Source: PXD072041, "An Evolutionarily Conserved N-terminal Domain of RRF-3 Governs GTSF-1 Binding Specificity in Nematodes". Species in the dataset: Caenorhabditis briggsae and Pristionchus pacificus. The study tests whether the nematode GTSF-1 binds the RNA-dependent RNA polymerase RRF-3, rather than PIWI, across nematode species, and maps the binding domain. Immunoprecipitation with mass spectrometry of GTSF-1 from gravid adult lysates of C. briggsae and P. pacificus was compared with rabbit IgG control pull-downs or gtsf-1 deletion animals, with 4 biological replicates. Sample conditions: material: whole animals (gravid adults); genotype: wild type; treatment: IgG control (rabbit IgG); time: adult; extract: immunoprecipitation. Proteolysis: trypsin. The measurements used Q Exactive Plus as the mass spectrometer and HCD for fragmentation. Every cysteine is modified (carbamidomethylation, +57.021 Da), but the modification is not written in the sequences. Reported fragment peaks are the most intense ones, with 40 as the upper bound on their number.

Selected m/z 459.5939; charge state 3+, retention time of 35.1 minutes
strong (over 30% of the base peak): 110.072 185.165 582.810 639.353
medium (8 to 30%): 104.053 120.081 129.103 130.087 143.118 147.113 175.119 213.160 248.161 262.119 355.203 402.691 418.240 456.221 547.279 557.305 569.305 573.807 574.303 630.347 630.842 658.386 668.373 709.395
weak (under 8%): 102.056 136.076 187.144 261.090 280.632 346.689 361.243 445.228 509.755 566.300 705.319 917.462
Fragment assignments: imm H at 110.072, y1-H2O+ at 129.103, y1-NH3+ at 130.087, y1+ at 147.113, a2+ at 185.165, b2+ at 213.160, y2+ at 248.161, y6-NH3++ at 346.689, y6++ at 355.203, y3+ at 361.243, int SRPD at 456.221, y10-H2O++ at 573.807, y10-NH3++ at 574.303, y10++ at 582.810, y11-H2O++ at 630.347, y11-NH3++ at 630.842, y11++ at 639.353, b6+ at 668.373, y6+ at 709.395
Ranked matches:
1) VLSRPDPNHLTK | 99%
PTMs: none
Chemical formula: C60H101N19O18
Calculated monoisotopic mass: 1375.7572 Da